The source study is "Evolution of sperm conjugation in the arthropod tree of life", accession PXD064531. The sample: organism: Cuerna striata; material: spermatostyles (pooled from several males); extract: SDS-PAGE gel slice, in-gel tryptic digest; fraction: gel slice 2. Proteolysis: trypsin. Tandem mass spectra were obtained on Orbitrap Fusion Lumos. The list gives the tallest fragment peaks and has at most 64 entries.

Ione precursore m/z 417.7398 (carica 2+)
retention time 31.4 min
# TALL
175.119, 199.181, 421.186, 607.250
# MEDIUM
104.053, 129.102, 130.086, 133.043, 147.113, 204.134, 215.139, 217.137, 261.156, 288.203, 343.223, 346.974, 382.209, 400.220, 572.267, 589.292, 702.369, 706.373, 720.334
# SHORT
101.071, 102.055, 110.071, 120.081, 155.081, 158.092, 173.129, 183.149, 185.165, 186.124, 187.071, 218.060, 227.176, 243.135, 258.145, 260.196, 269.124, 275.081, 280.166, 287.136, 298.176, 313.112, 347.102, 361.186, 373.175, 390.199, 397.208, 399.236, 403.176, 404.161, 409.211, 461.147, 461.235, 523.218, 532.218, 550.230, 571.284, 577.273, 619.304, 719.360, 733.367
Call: KPTVFDK [85%]
Chemical formula: C39H63N9O11
Precursor error: +0.4 ppm
Cleavages seen: 3 of 6
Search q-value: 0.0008
Residues whose order the peaks leave open: P2-V4, F5-D6
Annotated peaks: 120.081 [imm. F]; 129.102 [y1-H2O]; 130.086 [y1-NH3]; 147.113 [y1]; 409.211 [y3]; 706.373 [y6]